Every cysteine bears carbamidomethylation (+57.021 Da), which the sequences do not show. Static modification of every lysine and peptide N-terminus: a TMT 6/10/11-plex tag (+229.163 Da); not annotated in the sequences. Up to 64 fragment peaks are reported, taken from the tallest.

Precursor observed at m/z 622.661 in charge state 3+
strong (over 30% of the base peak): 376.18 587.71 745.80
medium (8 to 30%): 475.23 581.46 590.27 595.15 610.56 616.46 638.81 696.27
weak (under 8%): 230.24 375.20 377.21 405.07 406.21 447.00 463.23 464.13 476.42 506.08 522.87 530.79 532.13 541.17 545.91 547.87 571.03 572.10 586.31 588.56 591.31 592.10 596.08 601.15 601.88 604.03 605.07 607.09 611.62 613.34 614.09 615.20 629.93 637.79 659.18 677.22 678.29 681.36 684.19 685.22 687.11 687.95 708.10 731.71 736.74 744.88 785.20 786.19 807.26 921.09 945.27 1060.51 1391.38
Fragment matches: 376.18 = y1 | 377.21 = y1 13C | 464.13 = b6-H2O 2+ | 475.23 = y2 | 476.42 = y2 13C | 530.79 = b7 2+ | 541.17 = y7 2+ | 590.27 = y3 | 595.15 = b8 2+ | 616.46 = p-H2O 3+ | 638.81 = b9 2+ | 677.22 = y4 | 678.29 = y4 13C | 684.19 = b4 | 685.22 = b4 13C | 696.27 = b10 2+ or y10-H2O 2+ | 736.74 = b11-H2O 2+ | 745.80 = b11 2+ | 945.27 = b6
Rank 1: LNNLTCDESDVK (firm, 99%)
Chemical formula: C72[13C]8H134N18[15N]2O28S
Monoisotopic mass: 1864.9606 Da
Bond coverage: 8 of 11
Source protein: Elongator complex protein 4 (Elp4, Q9ER73)
Measured neutral mass: 1864.961 Da

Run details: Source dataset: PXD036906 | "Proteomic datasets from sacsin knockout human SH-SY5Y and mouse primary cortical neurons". Source organism: Mus musculus. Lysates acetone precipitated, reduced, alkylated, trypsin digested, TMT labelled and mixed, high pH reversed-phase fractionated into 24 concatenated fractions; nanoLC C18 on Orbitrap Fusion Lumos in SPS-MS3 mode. Digest: trypsin. The fragmentation method was CID. Fragment masses are of low resolution, good to about 0.5 m/z.